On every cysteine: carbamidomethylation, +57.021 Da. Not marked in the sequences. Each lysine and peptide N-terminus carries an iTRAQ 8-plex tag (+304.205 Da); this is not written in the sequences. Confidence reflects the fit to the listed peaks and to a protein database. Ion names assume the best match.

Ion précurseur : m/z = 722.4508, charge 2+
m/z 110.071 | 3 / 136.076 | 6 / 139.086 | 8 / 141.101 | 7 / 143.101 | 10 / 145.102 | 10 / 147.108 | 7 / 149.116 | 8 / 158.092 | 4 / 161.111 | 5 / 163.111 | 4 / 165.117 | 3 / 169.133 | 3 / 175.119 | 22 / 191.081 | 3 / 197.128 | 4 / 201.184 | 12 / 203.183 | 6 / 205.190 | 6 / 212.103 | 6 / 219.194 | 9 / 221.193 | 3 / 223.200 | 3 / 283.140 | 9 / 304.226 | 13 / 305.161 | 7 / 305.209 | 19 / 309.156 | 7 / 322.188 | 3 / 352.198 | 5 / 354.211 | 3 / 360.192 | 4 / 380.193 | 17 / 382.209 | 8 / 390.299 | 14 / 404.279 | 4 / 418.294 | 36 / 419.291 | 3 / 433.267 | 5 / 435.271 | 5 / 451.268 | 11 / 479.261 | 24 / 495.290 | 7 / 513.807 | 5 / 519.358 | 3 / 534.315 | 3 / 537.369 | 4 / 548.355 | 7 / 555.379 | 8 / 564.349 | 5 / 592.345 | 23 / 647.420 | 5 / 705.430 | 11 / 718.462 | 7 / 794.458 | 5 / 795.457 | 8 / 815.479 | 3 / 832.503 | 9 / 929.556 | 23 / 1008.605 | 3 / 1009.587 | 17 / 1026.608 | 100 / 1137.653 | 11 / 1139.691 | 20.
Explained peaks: {"y1 +R": 175.119, "y2 +F": 322.188, "y3 +I": 435.271, "y4 +L": 548.355, "y5 +V": 647.420, "y6 +A": 718.462, "y7 +N": 832.503, "y8 +P": 929.556, "y9 +P": 1026.608, "y9++": 513.807, "b1 +I": 418.294, "y1-NH3": 158.092, "y2-NH3": 305.161, "y7-NH3": 815.479, "y9-NH3": 1009.587, "a1": 390.299, "PN internal": 212.103, "PNA internal": 283.140, "PPN internal": 309.156, "PPNA internal": 380.193, "PNAV internal": 382.209, "PPNAV internal": 479.261, "PNAVL internal": 495.290, "PPNAVL internal": 592.345}
Ranked matches:
  IPPNAVLIFR [0.99]
Modified residues: only the fixed ones
Explained intensity: 58%
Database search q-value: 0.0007
Observed mass: 1442.887 Da

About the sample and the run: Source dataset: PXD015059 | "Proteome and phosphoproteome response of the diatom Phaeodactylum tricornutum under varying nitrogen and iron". Sampled organism(s): Phaeodactylum tricornutum. Conditions of this sample: material: cells. Protease: trypsin. The instrument was LTQ Orbitrap Velos.